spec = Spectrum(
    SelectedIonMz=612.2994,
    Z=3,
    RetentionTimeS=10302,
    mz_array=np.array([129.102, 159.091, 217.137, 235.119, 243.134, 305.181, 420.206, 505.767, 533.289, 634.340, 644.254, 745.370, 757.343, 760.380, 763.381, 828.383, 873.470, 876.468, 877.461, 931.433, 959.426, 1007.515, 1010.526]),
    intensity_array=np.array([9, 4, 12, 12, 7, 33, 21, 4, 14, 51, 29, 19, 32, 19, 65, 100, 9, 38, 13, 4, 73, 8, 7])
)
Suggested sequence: ERNDELAMLETLDTGK [0.99]
Molecular formula: C75H127N21O30S; Mass error: -0.8 ppm; Share of listed intensity explained: 86%; Bond coverage: 9 of 15; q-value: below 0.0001; Species: Pseudomonas putida; Order taken from the database: E1-E5, T14-K16
Fragment assignments: 305.18 y3+, 420.21 y4+, 533.29 y5+, 634.34 y6+, 763.38 y7+, 876.47 y8+, 1007.52 y9+, 644.25 b5+, 757.34 b6+, 828.38 b7+, 959.43 b8+, 129.10 y1-H2O+, 745.37 y7-H2O+, 931.43 a8+, 243.13 internal EL

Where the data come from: The sample is from Pseudomonas putida KT2440. Sample details: strain: PaW85 (KT2440 isogenic); material: whole cells; genotype: wild type; medium: M9 glucose + casamino acids; time: mid-log phase. Cleavage enzyme: trypsin. Instrument: LTQ Orbitrap XL.